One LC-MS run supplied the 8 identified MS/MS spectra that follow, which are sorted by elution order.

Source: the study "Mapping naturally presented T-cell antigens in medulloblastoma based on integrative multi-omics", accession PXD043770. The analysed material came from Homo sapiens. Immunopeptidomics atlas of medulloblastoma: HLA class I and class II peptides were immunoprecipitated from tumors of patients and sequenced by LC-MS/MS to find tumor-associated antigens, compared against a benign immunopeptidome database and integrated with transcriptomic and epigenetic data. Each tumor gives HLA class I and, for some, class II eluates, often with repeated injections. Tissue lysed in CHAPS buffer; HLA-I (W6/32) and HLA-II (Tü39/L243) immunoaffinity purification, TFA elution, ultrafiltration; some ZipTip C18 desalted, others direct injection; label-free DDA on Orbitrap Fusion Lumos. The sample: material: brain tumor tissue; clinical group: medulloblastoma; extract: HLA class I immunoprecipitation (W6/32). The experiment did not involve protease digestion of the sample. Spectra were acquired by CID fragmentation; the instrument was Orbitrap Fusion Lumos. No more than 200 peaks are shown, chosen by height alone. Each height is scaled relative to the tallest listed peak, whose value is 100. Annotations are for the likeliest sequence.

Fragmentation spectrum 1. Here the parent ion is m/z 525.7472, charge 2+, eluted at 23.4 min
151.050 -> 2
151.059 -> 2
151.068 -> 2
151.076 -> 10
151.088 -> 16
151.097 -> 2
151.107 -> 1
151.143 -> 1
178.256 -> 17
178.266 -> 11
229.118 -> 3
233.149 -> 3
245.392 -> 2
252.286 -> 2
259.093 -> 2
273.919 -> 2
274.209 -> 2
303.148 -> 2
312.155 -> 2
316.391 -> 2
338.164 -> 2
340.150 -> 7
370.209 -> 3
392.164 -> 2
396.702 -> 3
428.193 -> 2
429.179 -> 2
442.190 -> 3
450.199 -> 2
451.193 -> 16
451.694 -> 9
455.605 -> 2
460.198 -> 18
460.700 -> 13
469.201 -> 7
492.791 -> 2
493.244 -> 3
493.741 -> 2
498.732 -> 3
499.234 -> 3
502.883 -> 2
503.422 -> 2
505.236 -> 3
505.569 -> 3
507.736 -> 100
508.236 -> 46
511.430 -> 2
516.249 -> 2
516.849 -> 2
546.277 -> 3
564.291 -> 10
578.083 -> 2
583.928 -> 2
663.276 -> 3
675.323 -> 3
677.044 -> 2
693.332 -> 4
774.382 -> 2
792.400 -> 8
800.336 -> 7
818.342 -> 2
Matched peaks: y2 +TI 233.149 | y3 +H 370.209 | y5 +GH 564.291 | y6 +E 693.332 | y7 +V 792.400 | y7^2 396.702 | b2 +EE 259.093 | b7 818.342 | b8^2 +T 460.198 | y5-H2O 546.277 | y6-H2O 675.323 | y6-H2O^2 338.164 | y7-H2O 774.382 | b3-H2O 340.150 | b6-H2O 663.276 | b7-H2O 800.336 | b8-H2O^2 451.193 | b8-H2O^2+i 451.694 | b8^2+i 460.700
Best match: EEVEGHHTI (prob. 99%)
Mods: none
Formula: C44H67N13O17
Monoisotopic mass: 1049.4778 Da
Explained intensity: 29%
Bond coverage: 6 of 8
Taxon: Homo sapiens

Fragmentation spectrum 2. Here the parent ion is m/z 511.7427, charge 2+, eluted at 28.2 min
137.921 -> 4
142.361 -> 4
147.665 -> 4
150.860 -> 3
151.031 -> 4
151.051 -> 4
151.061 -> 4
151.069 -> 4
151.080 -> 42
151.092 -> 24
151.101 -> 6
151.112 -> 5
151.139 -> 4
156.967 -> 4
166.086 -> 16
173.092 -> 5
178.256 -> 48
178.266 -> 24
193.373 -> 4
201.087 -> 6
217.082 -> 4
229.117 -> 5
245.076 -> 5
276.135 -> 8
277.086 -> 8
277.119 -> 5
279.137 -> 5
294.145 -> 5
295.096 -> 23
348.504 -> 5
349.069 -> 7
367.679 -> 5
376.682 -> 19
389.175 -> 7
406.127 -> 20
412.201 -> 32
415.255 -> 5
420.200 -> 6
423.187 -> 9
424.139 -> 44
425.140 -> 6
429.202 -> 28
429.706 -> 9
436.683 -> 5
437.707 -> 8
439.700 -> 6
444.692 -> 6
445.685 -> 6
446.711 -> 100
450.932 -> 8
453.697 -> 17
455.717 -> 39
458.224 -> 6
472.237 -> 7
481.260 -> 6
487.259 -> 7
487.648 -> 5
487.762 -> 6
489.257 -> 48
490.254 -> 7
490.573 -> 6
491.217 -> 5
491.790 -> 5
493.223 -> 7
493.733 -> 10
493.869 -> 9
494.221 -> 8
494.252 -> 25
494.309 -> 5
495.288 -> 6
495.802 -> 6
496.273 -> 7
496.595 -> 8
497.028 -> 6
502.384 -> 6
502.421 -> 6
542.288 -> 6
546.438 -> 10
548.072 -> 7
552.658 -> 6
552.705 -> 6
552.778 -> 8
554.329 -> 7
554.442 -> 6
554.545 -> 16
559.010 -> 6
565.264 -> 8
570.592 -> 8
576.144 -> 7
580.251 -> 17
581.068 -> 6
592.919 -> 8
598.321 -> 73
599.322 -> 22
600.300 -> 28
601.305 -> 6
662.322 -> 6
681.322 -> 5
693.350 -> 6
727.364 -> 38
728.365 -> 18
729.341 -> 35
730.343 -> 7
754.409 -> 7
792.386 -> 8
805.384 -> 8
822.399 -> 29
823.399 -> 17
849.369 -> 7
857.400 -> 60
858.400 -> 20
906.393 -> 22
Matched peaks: y1 +F 166.086 | y2 +Q 294.145 | y3 +E 423.187 | y4 +A 494.221 | y5 +A 565.264 | y6 +K 693.350 | y7 +E 822.399 | b2 +AE 201.087 | b4 +EK 458.224 | b6 +AA 600.300 | b7 +E 729.341 | b8 +Q 857.400 | b8^2 429.202 | y2-H2O 276.135 | y2-NH3 277.119 | b8-H2O^2 420.200 | a2 173.092 | b8^2+i 429.706 | b6+i 601.305 | b7+i 730.343 | y7+i 823.399 | b8+i 858.400
Best match: AEEKAAEQF (prob. 99%)
Mods: none
Formula: C44H67N11O17
Monoisotopic mass: 1021.4716 Da
Explained intensity: 22%
Bond coverage: 7 of 8
Taxon: Homo sapiens

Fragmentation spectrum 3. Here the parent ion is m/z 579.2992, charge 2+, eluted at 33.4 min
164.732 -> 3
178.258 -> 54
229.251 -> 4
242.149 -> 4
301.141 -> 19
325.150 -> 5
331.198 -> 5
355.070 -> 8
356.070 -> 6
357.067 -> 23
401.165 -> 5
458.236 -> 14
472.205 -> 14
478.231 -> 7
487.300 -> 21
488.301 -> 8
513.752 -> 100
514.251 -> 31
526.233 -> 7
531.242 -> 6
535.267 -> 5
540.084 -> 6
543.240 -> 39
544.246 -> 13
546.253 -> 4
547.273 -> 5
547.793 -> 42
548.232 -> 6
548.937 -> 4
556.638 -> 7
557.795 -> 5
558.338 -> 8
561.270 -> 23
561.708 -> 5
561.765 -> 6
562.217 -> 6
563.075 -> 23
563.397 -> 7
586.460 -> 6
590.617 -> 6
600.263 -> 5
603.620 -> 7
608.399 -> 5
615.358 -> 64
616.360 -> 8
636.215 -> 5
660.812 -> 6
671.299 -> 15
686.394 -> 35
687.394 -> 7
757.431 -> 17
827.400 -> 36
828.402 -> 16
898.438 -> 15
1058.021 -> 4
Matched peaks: y3 +AQL 331.198 | y4 +R 487.300 | y5 +A 558.338 | y6 +G 615.358 | y7 +A 686.394 | y8 +A 757.431 | b4 401.165 | b5 +A 472.205 | b6 +A 543.240 | b7 +G 600.263 | b8 +A 671.299 | b9 +R 827.400 | b10 +A 898.438 | b11^2 +Q 513.752 | y2-H2O 242.149 | y11-NH3^2 535.267 | y4+i 488.301 | b11^2+i 514.251 | b6+i 544.246 | y6+i 616.360 | y7+i 687.394 | b9+i 828.402
Best match: AEEAAAGARAQL (prob. 99%)
Mods: none
Formula: C47H80N16O18
Monoisotopic mass: 1156.5836 Da
Explained intensity: 58%
Bond coverage: 8 of 11
Taxon: Homo sapiens

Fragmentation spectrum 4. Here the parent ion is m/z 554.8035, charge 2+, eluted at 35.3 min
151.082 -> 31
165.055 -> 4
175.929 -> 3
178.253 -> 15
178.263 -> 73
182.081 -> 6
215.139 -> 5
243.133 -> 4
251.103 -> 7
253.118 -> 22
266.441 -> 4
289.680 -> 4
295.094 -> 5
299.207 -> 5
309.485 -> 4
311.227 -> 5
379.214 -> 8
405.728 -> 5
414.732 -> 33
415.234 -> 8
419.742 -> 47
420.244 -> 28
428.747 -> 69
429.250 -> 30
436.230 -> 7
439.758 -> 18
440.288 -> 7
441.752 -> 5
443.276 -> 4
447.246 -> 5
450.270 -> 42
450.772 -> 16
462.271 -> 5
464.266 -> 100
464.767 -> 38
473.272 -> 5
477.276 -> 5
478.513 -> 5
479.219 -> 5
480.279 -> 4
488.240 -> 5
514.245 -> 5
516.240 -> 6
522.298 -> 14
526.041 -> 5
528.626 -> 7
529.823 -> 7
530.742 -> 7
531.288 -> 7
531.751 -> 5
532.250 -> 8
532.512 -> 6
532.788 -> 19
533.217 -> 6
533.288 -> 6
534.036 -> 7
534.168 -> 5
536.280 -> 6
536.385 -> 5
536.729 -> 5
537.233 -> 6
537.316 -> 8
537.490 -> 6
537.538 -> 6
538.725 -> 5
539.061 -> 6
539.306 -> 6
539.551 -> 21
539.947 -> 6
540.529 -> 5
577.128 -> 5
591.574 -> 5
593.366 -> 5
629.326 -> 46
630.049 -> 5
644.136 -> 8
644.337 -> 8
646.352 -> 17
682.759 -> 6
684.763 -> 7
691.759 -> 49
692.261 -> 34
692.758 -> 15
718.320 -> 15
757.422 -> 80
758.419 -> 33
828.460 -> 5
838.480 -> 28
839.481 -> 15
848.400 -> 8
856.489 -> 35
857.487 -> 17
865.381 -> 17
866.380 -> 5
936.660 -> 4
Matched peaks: y1 +Y 182.081 | y2 +A 253.118 | y4 +KV 480.279 | y5 +L 593.366 | y7^2 +RE 439.758 | b4 516.240 | b5 +L 629.326 | b6 +K 757.422 | b6^2 379.214 | b7 +V 856.489 | b7^2 428.747 | b8^2 +A 464.266 | y4-H2O 462.271 | b7-H2O 838.480 | b7-H2O^2 419.742 | internal-EL-CO 215.139 | internal-EL 243.133 | internal-KVA 299.207 | b7-H2O^2+i 420.244 | b7^2+i 429.250 | b8^2+i 464.767 | b6+i 758.419 | b7-H2O+i 839.481 | b7+i 857.487
Best match: TERELKVAY (prob. 99%)
Mods: none
Formula: C49H81N13O16
Monoisotopic mass: 1107.5924 Da
Explained intensity: 47%
Bond coverage: 6 of 8
Taxon: Homo sapiens

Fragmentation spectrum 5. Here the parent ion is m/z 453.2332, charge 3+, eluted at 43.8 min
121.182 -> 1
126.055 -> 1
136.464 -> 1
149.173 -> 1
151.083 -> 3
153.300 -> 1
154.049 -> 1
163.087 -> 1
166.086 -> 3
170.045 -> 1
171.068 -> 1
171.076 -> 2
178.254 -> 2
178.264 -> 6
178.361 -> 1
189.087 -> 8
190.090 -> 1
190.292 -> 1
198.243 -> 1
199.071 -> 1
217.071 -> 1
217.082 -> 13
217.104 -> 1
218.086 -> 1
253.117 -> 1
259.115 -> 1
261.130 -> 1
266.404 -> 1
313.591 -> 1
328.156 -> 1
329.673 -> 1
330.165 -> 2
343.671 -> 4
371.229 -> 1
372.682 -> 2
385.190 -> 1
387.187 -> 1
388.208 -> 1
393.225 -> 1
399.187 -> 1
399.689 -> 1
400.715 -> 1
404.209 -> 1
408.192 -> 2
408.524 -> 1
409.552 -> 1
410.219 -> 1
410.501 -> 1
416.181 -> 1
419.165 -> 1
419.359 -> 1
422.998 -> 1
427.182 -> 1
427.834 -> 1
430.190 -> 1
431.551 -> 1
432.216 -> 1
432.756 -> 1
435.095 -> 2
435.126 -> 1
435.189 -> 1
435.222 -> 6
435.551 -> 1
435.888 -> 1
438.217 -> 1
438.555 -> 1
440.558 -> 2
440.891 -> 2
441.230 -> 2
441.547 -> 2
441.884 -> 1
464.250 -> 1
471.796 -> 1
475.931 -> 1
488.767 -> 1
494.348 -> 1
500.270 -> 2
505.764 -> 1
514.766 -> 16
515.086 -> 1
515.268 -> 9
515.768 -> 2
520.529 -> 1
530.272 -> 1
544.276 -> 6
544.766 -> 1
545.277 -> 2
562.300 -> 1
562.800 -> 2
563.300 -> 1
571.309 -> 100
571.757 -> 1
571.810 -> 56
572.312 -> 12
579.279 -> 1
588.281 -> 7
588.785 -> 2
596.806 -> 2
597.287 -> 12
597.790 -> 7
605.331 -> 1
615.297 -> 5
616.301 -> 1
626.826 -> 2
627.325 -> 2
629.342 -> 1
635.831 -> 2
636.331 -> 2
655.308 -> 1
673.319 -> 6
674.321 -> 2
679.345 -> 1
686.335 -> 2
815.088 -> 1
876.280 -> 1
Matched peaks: y1 +F 166.086 | y4 +VQH 530.272 | y5 +V 629.342 | y6^2 +R 393.225 | y8^2 +NE 514.766 | y9^2 +I 571.309 | y10^2 +E 635.831 | b2 +SE 217.082 | b3 +I 330.165 | b8^2 464.250 | b10^2 +QH 596.806 | y8-H2O^2 505.764 | y9-H2O^2 562.300 | y9-NH3^2 562.800 | y10-H2O^2 626.826 | b2-H2O 199.071 | b4-NH3 427.182 | a2 189.087 | p^2 679.345 | a2+i 190.090 | b2+i 218.086 | y8^2+i 515.268 | y8^2+2i 515.768 | y9-NH3^2+i 563.300 | y9^2+i 571.810 | y9^2+2i 572.312 | y10-H2O^2+i 627.325 | y10^2+i 636.331
Best match: SEINERVVQHF (prob. 90%)
Mods: none
Formula: C59H92N18O19
Monoisotopic mass: 1356.6786 Da
Explained intensity: 65%
Bond coverage: 8 of 10
Taxon: Homo sapiens

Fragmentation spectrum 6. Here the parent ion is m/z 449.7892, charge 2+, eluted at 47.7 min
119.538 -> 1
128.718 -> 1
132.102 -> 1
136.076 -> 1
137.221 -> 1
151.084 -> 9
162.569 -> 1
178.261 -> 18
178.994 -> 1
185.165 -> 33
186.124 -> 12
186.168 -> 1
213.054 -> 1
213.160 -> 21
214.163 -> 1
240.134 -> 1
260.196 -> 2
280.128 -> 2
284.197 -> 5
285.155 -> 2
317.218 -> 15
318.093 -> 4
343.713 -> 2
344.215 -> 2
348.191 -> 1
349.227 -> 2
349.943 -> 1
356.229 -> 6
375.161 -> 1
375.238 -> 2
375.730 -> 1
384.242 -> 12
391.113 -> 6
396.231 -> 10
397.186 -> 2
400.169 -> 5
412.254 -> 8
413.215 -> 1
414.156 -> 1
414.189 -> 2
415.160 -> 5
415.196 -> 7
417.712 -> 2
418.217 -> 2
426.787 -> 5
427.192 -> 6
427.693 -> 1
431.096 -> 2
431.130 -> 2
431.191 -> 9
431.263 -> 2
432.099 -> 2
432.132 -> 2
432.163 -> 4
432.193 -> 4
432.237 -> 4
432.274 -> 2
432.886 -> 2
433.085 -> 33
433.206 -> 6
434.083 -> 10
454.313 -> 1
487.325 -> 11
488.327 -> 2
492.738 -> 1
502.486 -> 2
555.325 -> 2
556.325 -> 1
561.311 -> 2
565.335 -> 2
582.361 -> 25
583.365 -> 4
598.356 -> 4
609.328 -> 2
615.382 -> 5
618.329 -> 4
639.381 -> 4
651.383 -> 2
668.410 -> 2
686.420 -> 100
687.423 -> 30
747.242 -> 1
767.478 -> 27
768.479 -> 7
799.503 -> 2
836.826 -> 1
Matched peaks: y1 +L 132.102 | y2 +K 260.196 | y3 +G 317.218 | y5 +GI 487.325 | y6 +Q 615.382 | y7 +A 686.420 | y7^2 343.713 | y8 +I 799.503 | b2 +VI 213.160 | b3 +A 284.197 | b4 +Q 412.254 | b6 +GI 582.361 | b7 +G 639.381 | b8 +K 767.478 | b8^2 384.242 | y6-NH3 598.356 | b6-NH3 565.335 | b8-H2O^2 375.238 | b8-NH3^2 375.730 | a2 185.165 | internal-GK 186.124 | internal-GIGK 356.229 | a2+i 186.168 | b2+i 214.163 | y5+i 488.327 | b6+i 583.365 | y7+i 687.423 | b8+i 768.479
Best match: VIAQGIGKL (prob. 99%)
Mods: none
Formula: C41H75N11O11
Monoisotopic mass: 897.5648 Da
Explained intensity: 63%
Bond coverage: 7 of 8
Taxon: Homo sapiens

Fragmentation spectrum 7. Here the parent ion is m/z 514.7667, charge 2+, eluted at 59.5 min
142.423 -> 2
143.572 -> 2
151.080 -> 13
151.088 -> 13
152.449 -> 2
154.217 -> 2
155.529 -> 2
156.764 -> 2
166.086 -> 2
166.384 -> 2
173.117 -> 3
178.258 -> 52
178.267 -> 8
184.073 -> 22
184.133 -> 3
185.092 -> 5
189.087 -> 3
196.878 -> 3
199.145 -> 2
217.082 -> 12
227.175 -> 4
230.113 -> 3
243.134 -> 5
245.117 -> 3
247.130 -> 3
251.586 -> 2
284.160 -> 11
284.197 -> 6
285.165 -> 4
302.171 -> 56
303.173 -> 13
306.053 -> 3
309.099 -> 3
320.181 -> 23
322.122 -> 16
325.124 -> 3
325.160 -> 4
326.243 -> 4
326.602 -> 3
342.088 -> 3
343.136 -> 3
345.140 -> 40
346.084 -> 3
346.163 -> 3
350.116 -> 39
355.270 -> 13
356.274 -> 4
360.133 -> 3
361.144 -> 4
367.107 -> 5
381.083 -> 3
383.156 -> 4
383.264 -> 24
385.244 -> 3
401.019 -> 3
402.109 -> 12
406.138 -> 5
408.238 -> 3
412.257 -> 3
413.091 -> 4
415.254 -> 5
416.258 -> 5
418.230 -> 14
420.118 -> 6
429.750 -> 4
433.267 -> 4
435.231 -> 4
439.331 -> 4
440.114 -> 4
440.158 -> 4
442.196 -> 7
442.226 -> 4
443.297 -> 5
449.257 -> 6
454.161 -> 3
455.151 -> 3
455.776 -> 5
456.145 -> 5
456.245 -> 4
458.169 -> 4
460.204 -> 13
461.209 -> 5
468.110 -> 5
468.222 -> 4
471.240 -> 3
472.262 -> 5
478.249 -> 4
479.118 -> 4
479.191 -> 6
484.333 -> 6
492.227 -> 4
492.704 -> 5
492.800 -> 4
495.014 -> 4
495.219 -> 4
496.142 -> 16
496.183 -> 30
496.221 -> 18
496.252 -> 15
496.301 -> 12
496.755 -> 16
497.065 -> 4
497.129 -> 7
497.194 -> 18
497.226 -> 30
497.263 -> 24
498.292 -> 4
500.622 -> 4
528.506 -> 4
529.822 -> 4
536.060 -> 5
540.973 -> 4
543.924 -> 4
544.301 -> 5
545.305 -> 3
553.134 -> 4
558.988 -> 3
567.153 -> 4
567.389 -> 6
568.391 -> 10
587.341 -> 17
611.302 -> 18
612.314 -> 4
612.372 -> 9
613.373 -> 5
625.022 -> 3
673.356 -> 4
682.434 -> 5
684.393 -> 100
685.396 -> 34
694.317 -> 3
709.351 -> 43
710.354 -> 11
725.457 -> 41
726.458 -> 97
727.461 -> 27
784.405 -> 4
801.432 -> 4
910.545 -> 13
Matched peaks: y3 +STL 320.181 | y4 +L 433.267 | y6 +PG 587.341 | y7 +P 684.393 | b2 +SE 217.082 | b3 +Q 345.140 | b4 +P 442.196 | b7 +PGL 709.351 | y3-H2O 302.171 | y4-H2O 415.254 | a2 189.087 | internal-PGLST 456.245 | y3-H2O+i 303.173 | y7+i 685.396 | b7+i 710.354
Best match: SEQPPGLSTL (prob. 99%)
Mods: none
Formula: C44H73N11O17
Monoisotopic mass: 1027.5186 Da
Explained intensity: 27%
Bond coverage: 5 of 9
Taxon: Homo sapiens
Another precursor seems to contribute: KILQELPSV, 2+, precursor 513.81. Ions: b3 355.270 | y5 544.301 | b5 612.372 | b6 725.457

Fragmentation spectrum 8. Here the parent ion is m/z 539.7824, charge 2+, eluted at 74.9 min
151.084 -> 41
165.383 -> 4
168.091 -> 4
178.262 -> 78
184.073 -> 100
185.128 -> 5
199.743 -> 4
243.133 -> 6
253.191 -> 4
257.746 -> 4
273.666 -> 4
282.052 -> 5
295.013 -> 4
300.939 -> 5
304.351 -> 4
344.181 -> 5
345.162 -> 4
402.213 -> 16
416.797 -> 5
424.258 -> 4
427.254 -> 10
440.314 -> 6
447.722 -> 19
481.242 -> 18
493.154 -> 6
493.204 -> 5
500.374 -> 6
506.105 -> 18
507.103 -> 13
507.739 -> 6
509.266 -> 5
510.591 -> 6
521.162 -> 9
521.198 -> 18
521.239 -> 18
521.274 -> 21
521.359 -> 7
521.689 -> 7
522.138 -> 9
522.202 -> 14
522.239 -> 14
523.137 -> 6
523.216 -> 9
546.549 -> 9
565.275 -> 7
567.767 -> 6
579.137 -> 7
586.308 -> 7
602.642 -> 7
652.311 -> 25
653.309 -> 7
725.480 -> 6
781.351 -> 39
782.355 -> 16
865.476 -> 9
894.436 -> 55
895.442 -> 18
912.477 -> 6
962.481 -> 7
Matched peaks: y3 +FHV 402.213 | y4 +Y 565.275 | y5 +S 652.311 | y6 +E 781.351 | y7 +L 894.436 | y7^2 447.722 | b2 +AL 185.128 | b4 +LE 427.254 | b8^2 481.242 | y5+i 653.309 | y6+i 782.355 | y7+i 895.442
Best match: ALLESYFHV (prob. 99%)
Mods: none
Formula: C52H75N11O14
Monoisotopic mass: 1077.5495 Da
Explained intensity: 30%
Bond coverage: 6 of 8
Taxon: Homo sapiens